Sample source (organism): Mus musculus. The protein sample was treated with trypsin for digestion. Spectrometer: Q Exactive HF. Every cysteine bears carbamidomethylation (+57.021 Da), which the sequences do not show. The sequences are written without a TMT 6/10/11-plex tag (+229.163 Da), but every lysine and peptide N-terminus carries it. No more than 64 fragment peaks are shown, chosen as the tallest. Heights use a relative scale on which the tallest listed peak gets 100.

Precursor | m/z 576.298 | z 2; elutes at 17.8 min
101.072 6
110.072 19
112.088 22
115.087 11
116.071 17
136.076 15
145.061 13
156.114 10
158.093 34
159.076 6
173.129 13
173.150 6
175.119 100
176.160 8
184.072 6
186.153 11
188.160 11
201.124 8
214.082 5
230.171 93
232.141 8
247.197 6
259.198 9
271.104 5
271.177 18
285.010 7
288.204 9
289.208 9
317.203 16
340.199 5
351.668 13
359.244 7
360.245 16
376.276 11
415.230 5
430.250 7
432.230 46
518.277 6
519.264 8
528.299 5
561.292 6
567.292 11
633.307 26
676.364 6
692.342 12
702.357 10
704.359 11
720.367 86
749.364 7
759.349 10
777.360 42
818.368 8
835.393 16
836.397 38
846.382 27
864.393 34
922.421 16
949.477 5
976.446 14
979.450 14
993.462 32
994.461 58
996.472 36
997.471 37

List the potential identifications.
{"SDSGGSGSLR": "99%"}

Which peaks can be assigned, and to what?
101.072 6 none
110.072 19 none
112.088 22 imm. R-NH3
115.087 11 none
116.071 17 none
136.076 15 none
145.061 13 int(SG)
156.114 10 none
158.093 34 y1-NH3
159.076 6 none
173.129 13 int(SL-CO)
173.150 6 none
175.119 100 y1
176.160 8 none
184.072 6 none
186.153 11 none
188.160 11 none
201.124 8 int(SL)
214.082 5 none
230.171 93 intact tag
232.141 8 none
247.197 6 none
259.198 9 none
271.104 5 none
271.177 18 y2-NH3
285.010 7 none
288.204 9 y2
289.208 9 a1
317.203 16 b1
340.199 5 none
351.668 13 none
359.244 7 none
360.245 16 none
376.276 11 none
415.230 5 y4-NH3
430.250 7 none
432.230 46 b2
518.277 6 none
519.264 8 b3
528.299 5 none
561.292 6 none
567.292 11 precursor-H2O^2
633.307 26 b5
676.364 6 none
692.342 12 none
702.357 10 y8-H2O
704.359 11 none
720.367 86 y8
749.364 7 a7
759.349 10 b7-H2O
777.360 42 b7
818.368 8 y9-NH3
835.393 16 y9
836.397 38 a8
846.382 27 b8-H2O
864.393 34 b8
922.421 16 none
949.477 5 none
976.446 14 none
979.450 14 none
993.462 32 none
994.461 58 none
996.472 36 none
997.471 37 none

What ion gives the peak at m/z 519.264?
That's b3 at m/z 519.264, in other words the first 3 residues (SDS), charge 1+.

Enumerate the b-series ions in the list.
b1, b2, b3, b5, b7 and b8.

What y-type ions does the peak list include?
y1, y2, y8 and y9.